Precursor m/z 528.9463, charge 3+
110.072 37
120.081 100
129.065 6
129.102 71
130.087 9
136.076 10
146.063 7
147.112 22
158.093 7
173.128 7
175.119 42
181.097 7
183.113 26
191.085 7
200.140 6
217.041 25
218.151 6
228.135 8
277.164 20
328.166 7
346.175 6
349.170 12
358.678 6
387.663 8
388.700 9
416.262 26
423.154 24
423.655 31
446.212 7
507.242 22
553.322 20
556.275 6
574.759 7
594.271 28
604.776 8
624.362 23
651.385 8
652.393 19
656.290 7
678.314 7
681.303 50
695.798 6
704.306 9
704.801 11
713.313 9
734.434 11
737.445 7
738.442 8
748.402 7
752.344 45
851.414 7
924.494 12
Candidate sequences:
1) LKFPTFVASSGTSDK 99%
Elemental formula: C72H113N17O23; Error: -1.5 ppm; Bonds covered: 7 of 14; Neutral mass: 1583.817 Da
Peak labels: F immonium = 120.081, y1-H2O = 129.102, y7 = 681.303, y8 = 752.344, y6 = 594.271, y1 = 147.112, y5 = 507.242, y3 = 349.170, b6 = 734.434, y1-NH3 = 130.087, int(FPT-H2O) = 328.166, y9 = 851.414, int(FPT) = 346.175

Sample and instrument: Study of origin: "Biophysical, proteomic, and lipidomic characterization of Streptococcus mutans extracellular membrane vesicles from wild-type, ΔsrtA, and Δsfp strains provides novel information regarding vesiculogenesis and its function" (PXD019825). Taxon: Streptococcus mutans serotype C. Recorded for this sample: material: cytoplasmic membrane; medium: Terleckyj defined medium; genotype: srtA deletion. The proteins underwent trypsin digestion. The spectra were recorded on Q Exactive HF.